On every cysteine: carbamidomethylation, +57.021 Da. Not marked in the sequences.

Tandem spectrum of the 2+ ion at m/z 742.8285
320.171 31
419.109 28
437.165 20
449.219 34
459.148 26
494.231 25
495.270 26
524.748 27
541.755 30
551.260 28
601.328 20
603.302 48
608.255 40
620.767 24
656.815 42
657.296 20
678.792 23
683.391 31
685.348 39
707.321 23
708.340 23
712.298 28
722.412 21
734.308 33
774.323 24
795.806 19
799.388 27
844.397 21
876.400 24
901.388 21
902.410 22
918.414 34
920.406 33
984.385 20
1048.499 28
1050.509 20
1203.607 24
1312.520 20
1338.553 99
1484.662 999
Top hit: no peptide assigned
Measured neutral mass: 1483.642 Da

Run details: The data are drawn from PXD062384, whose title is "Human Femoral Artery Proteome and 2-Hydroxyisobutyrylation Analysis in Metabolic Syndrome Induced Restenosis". Taxon: Homo sapiens. The protease used was trypsin. Instrument of acquisition: timsTOF Pro. Multiply charged fragments may be listed at their singly charged m/z, since the data were charge-deconvoluted.